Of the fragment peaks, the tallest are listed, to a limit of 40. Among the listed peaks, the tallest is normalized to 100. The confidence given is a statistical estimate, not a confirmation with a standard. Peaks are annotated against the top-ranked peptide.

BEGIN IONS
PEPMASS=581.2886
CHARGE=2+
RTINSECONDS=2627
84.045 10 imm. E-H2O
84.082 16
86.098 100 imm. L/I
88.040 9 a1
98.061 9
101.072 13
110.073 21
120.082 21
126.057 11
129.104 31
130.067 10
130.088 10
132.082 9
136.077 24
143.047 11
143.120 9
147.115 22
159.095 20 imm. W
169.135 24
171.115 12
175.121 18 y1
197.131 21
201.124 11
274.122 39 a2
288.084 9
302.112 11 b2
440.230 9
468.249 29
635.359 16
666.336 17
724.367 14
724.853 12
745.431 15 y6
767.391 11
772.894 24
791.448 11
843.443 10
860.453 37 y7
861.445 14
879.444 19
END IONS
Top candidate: DWDNTELIR (45%)
Measured neutral mass: 1160.563 Da

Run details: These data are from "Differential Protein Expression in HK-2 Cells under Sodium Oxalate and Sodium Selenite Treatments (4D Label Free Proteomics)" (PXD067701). Sample from Homo sapiens. Proteolysis was carried out with trypsin. The mass spectrometer used was Q Exactive, with HCD as the fragmentation method.